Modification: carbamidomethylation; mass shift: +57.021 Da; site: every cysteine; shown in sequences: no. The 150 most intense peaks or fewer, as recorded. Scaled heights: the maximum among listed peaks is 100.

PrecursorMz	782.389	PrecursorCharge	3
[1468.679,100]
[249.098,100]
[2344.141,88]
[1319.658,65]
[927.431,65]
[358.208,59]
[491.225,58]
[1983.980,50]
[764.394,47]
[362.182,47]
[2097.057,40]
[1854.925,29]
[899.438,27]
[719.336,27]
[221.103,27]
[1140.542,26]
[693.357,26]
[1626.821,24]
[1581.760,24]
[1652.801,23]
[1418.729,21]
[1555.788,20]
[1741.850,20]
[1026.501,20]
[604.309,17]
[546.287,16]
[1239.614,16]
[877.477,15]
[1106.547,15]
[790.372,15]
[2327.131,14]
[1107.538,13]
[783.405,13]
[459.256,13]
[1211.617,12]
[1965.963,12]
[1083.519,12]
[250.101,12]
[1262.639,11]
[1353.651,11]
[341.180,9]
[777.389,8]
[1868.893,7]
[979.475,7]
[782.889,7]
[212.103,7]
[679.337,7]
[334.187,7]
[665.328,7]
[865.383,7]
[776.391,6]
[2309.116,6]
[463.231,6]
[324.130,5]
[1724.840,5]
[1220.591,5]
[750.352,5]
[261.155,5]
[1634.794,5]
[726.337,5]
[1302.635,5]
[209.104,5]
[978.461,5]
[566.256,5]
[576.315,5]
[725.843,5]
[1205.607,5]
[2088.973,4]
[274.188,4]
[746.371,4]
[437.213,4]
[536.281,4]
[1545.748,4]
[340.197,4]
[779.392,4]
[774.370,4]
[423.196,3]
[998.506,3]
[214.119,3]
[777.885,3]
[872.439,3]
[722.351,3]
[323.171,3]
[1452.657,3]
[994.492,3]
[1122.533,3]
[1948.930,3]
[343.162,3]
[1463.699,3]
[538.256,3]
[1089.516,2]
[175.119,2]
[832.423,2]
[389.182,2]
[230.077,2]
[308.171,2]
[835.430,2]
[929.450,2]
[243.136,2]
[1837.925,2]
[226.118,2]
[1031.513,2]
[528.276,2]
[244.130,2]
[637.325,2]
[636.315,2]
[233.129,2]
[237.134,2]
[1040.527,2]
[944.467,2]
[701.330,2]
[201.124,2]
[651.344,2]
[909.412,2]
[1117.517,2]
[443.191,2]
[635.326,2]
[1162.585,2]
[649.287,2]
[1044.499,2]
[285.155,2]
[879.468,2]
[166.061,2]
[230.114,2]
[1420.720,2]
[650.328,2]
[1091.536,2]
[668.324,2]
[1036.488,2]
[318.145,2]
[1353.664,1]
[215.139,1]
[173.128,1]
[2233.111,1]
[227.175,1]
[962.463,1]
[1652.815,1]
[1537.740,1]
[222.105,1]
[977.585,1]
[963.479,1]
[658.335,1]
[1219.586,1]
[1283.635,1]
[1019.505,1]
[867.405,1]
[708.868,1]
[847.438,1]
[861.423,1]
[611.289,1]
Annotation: {"261.16": "y2", "358.21": "y3", "459.26": "y4", "546.29": "y5", "693.36": "y6", "764.39": "y7", "877.48": "y8", "1106.55": "y10", "1205.61": "y11", "1262.64": "y12", "1319.66": "y13", "1418.73": "y14", "1555.79": "y15", "1626.82": "y16", "1741.85": "y17", "1854.93": "y18", "1983.98": "y19", "2097.06": "y20", "249.10": "b2", "362.18": "b3", "491.23": "b4", "604.31": "b5", "719.34": "b6", "790.37": "b7", "927.43": "b8", "1026.50": "b9", "1083.52": "b10", "1140.54": "b11", "1239.61": "b12", "1353.65": "b13", "1468.68": "b14", "1581.76": "b15", "1652.80": "b16", "244.13": "y2-NH3", "340.20": "y3-H2O", "341.18": "y3-NH3", "528.28": "y5-H2O", "1089.52": "y10-NH3", "1302.64": "y13-NH3", "1965.96": "y19-H2O", "1040.53": "y20-NH3++", "701.33": "b6-H2O", "1122.53": "b11-H2O", "668.32": "b13-H2O++", "725.84": "b14-H2O++", "726.34": "b14-NH3++", "1634.79": "b16-H2O", "1868.89": "b18-H2O", "221.10": "a2", "334.19": "a3", "463.23": "a4", "576.32": "a5", "899.44": "a8", "998.51": "a9", "1211.62": "a12", "776.39": "parent-H2O+++", "209.10": "int(AH)", "212.10": "int(PN)", "214.12": "int(VN)", "215.14": "int(LE-CO)", "230.08": "int(ND)", "237.13": "int(HV)", "243.14": "int(LE)", "308.17": "int(AHV)", "324.13": "int(DAH)", "343.16": "int(NDI)", "423.20": "int(DAHV)", "437.21": "int(IDAH)", "222.11": "a2 M+1", "250.10": "b2 M+1"}
Rank 1: (pyro)-QHLEIDAHVGGVNDIAFSTPNK, 0.99
PTMs: cyclisation to pyroglutamate on the N-terminus; Molecular formula: C103H157N29O34; Monoisotopic mass: 2344.1448 Da; Share of listed intensity explained: 79%; Backbone bonds with an ion: 19 of 21; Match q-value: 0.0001; Precursor neutral mass: 2344.145 Da; Residues the ladder does not order: Q1-H2, N21-K22

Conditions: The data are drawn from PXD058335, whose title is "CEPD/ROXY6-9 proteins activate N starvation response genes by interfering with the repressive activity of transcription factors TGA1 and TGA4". Source species: Arabidopsis thaliana. Sample details: strain: Col-0; material: root; treatment: biotin 150 µM, 1 h; extract: streptavidin pull-down of biotinylated proteins. Protease for the digest: trypsin. Recorded on Q Exactive HF. The software merged each recognised isotope cluster into one peak at charge 1.